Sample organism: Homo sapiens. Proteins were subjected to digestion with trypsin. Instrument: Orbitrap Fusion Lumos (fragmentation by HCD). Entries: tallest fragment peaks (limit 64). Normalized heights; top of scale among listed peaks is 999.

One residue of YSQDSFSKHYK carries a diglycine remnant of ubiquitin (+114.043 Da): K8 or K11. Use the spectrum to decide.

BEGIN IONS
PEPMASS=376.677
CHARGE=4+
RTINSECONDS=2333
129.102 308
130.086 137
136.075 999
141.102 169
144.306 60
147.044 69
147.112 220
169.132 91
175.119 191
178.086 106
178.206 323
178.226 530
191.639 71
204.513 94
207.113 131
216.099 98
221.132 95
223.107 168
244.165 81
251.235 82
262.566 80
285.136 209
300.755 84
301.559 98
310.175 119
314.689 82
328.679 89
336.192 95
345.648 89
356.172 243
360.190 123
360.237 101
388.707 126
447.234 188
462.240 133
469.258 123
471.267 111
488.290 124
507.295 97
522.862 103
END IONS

y1 at 147.112, y2 at 310.175 and y3 at 447.234 will fit K8 but will not fit K11. Site: K8. Peptide: YSQDSFSK[GG]HYK.

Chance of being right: 99%
Labelled peaks: Imm-Y (136.075) | y1-18 (129.102) | y1 (147.112) | y3 (447.234) | a2 (223.107) | y1-17 (130.086) | y6^2 (462.240) | y5^2 (388.707) | y2 (310.175)